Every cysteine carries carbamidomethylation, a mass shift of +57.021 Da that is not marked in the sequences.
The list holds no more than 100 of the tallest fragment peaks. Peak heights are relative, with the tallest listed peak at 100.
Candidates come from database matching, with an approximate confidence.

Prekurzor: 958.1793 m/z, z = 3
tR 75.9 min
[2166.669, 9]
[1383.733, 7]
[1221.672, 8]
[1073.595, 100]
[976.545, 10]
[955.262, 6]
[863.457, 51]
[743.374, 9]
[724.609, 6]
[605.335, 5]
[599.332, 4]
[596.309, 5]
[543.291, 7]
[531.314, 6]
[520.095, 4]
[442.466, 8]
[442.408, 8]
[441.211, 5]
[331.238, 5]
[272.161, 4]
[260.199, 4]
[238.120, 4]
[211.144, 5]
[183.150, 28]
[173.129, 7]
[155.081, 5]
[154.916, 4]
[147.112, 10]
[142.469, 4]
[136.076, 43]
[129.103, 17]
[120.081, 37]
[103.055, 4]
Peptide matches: {"TKEFVTVATGPTSGIYFPIGGAFAEALK": "very likely, 90%"}
Modified residues: none | Molecular formula: C135H206N30O39 | Theoretical neutral mass: 2871.5058 Da | Precursor error: +3.6 ppm | Matched intensity: 78% | Protein: TAXI family TRAP transporter solute receptor (HMPREF9195_02351, A0AA87TDX4) | Order not shown by the fragments: T1-V5, T6-I15, Y16-F17, G20-F23, A24-E25
Fragment assignments: 120.081 = F immonium, 129.103 = y1-H2O, 136.076 = Y immonium, 147.112 = y1, 155.081 = internal GP, 183.150 = internal PI-CO, 211.144 = internal PI, 260.199 = y2, 272.161 = internal TVA, 331.238 = y3, 531.314 = y5, 543.291 = internal PIGGAF, 605.335 = b5, 863.457 = y9, 976.545 = y10, 1073.595 = y11, 1383.733 = y13

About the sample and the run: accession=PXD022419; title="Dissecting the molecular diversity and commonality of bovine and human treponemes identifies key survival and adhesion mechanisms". Sample details: material: cell pellet. Protease for the digest: trypsin. The instrument used was Q Exactive.